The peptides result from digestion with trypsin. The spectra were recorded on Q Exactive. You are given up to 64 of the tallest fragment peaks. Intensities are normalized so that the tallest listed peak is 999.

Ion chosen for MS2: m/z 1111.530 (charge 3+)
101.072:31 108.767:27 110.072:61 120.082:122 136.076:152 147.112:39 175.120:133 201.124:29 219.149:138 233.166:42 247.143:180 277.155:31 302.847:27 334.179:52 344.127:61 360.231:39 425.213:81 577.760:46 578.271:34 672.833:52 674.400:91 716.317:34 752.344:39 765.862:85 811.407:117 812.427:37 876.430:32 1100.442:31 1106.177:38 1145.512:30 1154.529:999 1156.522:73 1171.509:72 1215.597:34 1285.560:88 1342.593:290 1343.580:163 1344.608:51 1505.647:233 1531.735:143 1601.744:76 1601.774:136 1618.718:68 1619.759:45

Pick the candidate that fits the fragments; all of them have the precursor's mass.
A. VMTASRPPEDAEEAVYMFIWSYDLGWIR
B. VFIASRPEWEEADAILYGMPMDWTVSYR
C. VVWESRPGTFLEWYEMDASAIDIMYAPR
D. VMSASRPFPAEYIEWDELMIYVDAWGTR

Option B. Totals of matched b and y ions: 2 for A, 16 for B, 1 for C and 2 for D.

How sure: very high
Peak assignments: 120.08 -> immonium F; 136.08 -> immonium Y; 175.12 -> y1; 201.12 -> internal TV; 219.15 -> a2; 247.14 -> b2; 277.16 -> internal LY; 344.13 -> internal PMD; 360.23 -> b3; 425.21 -> y3; 577.76 -> y9(2+); 672.83 -> b11(2+); 674.40 -> b6; 765.86 -> b13(2+); 811.41 -> y6; 1154.53 -> y9; 1215.60 -> b10; 1285.56 -> y10; 1342.59 -> y11; 1505.65 -> y12; 1601.74 -> y13-17; 1601.77 -> b14; 1618.72 -> y13